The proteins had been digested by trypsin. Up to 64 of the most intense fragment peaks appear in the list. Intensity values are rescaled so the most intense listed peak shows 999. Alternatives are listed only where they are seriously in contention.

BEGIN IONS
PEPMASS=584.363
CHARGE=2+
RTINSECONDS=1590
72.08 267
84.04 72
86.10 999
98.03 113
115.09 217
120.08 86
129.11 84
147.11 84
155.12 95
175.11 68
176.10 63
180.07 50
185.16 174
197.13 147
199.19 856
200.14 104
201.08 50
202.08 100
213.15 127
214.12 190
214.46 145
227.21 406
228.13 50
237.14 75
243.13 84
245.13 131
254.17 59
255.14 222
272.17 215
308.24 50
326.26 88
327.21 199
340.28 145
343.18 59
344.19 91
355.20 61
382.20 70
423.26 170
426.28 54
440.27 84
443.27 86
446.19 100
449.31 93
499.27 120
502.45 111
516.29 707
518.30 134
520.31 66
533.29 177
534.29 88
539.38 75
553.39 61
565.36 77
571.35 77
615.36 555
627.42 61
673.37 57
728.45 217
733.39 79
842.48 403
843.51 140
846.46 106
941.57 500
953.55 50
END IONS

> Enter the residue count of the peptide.
Peptide length = 10 residues.

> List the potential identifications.
LLVNLVPFPR
Confidence in the match: secure

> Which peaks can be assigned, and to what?
86.10 imm(L/I) | 129.11 imm(R) | 197.13 internal VP | 199.19 a2 | 214.12 internal VN | 245.13 internal PF | 254.17 y2-18 | 255.14 y2-17 | 272.17 y2 | 308.24 b3-18 | 327.21 internal LVN | 344.19 internal VPF | 423.26 b4-17 | 440.27 b4 | 499.27 y4-17 | 516.29 y4 | 553.39 b5 | 615.36 y5 | 728.45 y6 | 842.48 y7 | 941.57 y8

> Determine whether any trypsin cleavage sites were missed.
No missed cleavages.